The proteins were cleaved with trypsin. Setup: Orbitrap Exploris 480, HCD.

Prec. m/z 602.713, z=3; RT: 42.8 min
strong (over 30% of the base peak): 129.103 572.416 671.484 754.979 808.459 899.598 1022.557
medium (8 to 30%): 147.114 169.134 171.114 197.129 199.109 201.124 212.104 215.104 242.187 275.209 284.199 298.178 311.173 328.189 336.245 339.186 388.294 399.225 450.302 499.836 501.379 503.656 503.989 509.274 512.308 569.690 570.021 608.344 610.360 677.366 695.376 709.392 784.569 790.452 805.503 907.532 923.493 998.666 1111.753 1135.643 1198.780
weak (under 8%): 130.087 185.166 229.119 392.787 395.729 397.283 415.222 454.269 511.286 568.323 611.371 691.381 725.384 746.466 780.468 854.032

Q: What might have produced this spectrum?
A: VPTPNVSLVDLVAILKK
Certainty: 99%

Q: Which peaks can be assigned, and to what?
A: 129.103 y1-H2O, 130.087 y1-NH3, 147.114 y1, 169.134 a2, 171.114 VA internal, 197.129 b2, 199.109 PT internal, 201.124 SL internal, 212.104 PN internal, 215.104 VD internal, 229.119 DL internal, 242.187 LK internal, 275.209 y2, 284.199 LVA internal, 298.178 b3, 311.173 PNV internal, 328.189 LVD internal, 336.245 y6 2+, 388.294 y3, 392.787 y7 2+, 397.283 LVAI internal, 399.225 DLVA internal, 415.222 SLVD internal, 450.302 y8 2+, 499.836 y9 2+, 501.379 y4, 503.656 y14 3+, 503.989 y14 3+ isotope, 509.274 b5, 569.690 y16 3+, 570.021 y16 3+ isotope, 572.416 y5, 608.344 b6, 610.360 PNVSLV internal, 671.484 y6, 677.366 b7-H2O, 695.376 b7, 746.466 y14-NH3 2+, 754.979 y14 2+, 780.468 a8, 784.569 y7, 790.452 b8-H2O, 805.503 y15 2+, 808.459 b8, 854.032 y16 2+, 899.598 y8, 907.532 b9, 998.666 y9, 1022.557 b10, 1111.753 y10, 1135.643 b11, 1198.780 y11